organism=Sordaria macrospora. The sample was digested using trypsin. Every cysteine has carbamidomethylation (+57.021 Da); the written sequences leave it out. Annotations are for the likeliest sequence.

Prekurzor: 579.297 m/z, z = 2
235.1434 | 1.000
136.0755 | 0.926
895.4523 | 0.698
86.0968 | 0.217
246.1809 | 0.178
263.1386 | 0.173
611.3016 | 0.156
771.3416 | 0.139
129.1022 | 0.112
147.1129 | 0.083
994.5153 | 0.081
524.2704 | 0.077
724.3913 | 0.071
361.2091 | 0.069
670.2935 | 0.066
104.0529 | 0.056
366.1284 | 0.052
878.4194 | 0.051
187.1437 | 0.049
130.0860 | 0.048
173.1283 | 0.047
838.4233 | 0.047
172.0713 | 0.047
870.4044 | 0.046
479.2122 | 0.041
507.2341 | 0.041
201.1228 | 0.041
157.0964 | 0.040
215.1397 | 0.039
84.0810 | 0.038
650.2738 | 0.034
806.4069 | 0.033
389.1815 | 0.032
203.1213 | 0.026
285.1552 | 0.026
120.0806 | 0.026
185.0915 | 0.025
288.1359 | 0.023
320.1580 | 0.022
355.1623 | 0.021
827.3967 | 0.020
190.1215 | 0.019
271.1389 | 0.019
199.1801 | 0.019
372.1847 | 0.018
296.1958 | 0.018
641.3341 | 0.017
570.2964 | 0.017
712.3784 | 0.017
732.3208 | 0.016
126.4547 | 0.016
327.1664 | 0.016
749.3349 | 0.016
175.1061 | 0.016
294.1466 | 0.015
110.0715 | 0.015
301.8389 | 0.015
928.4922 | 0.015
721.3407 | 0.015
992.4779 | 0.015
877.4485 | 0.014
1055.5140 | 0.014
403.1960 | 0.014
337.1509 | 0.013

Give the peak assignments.
84.08 imm. K-17, 86.10 imm. L/I, 129.10 y1-18, 130.09 y1-17, 136.08 imm. Y, 147.11 y1, 157.10 internal-VG, 172.07 internal-GN, 173.13 internal-LS-28, 201.12 internal-LS, 235.14 a2, 246.18 y2, 263.14 b2, 271.14 internal-VGN, 285.16 internal-GNL, 320.16 b3, 361.21 y3, 366.13 internal-SYD, 372.18 internal-GNLS, 479.21 internal-LSYD, 524.27 y4, 570.30 precursor-18^2+, 611.30 y5, 724.39 y6, 838.42 y7, 877.45 y8-18, 878.42 y8-17, 895.45 y8, 994.52 y9

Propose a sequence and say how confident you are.
YVGNLSYDVK 99%

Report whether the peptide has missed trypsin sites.
No.

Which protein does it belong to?
RRM domain-containing protein (SMACR_08294, A0A8S8ZQ09), residues 49 to 58.

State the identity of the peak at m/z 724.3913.
m/z 724.3913 is identified as y6, representing the last 6 residues (LSYDVK), charge 1+.